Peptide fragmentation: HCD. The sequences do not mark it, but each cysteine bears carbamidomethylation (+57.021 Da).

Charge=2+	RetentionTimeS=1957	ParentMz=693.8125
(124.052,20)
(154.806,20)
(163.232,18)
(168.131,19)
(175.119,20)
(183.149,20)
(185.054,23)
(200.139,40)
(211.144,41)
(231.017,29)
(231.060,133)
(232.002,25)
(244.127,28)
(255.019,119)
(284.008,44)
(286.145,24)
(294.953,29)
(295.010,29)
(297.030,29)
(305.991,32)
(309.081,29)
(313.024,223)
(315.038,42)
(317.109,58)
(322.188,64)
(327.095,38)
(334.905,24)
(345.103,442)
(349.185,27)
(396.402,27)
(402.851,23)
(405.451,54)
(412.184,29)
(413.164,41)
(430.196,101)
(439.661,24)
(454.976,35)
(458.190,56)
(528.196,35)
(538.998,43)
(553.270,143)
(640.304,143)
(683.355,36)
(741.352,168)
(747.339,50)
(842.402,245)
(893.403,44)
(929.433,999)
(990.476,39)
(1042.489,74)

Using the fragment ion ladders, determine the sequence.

For the precursor at m/z 693.8125 in charge state 2+, the neutral mass is 1385.610 Da.

y ions, from the C-terminus, starting at water plus a proton (19.018):
y1 175.119: +156.101 = R
y3 349.185: +174.066 = a gap consistent with S + S
y5 553.270: +204.085 = a gap (could be F + G, in either order)
y6 640.304: +87.034 = S
y7 741.352: +101.048 = T
y8 842.402: +101.050 = T
y9 929.433: +87.031 = S
Difference between MH+ and the last y ion: 457.18 = a gap (residues unknown)

b ladder from the N-terminus, baseline proton = 1.007:
b2 231.060: +230.053 = a gap consistent with D + D
b3 345.103: +114.043 = N
b4 458.190: +113.087 = L/I

Reading, N- to C-terminus: [230.053]NLSTTS[204.085][174.066]R (unresolved stretches are given as masses). L stands for leucine or isoleucine, which have the same mass.

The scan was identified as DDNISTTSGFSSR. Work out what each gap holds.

230.053 = DD (calculated 230.054)
204.085 = GF (calculated 204.090)
174.066 = SS (calculated 174.064)
Total: 1385.606 Da calculated, 1385.610 Da from the precursor.

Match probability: 99%
Assigned peaks: y1+ = 175.119, b2+ = 231.060, a3+ = 317.109, b3-H2O+ = 327.095, b3+ = 345.103, y3+ = 349.185, a4+ = 430.196, b4+ = 458.190, b5-NH3+ = 528.196, y5+ = 553.270, y6+ = 640.304, y7+ = 741.352, y8+ = 842.402, y9+ = 929.433